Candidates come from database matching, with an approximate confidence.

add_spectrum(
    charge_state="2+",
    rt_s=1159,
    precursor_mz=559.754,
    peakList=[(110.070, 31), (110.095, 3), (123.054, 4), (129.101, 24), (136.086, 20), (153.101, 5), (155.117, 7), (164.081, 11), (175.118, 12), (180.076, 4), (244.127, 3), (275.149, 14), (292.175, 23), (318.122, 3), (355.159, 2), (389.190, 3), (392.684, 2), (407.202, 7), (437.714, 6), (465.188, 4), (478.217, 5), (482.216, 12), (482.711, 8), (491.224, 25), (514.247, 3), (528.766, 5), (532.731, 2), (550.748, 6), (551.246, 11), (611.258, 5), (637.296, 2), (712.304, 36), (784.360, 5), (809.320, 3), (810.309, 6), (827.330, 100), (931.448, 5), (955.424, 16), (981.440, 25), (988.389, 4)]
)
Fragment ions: 175.12: y1, 482.22: y3, 611.26: y4, 712.30: y5, 827.33: y6, 955.42: y7, 478.22: y7++, 164.08: b1, 292.18: b2, 407.20: b3, 637.30: b5, 784.36: b6, 392.68: b6++, 318.12: y2-NH3, 465.19: y3-NH3, 809.32: y6-H2O, 810.31: y6-NH3, 275.15: b2-NH3, 389.19: b3-H2O, 491.22: b4-NH3, 136.09: a1, 550.75: precursor-H2O++, 551.25: precursor-NH3++, 244.13: KD internal, 110.07: immonium H
Best hit: [+26.0157]-HKDTEFC[+57.0215]R (60%); else other (40%)

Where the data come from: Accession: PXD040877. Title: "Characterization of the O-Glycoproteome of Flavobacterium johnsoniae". Species sampled: Flavobacterium johnsoniae UW101. Sample conditions: strain: UW101; material: soluble fraction; extract: SDS-PAGE gel bands, trypsin digest. The proteins underwent trypsin digestion. Instrument = Orbitrap Fusion Lumos.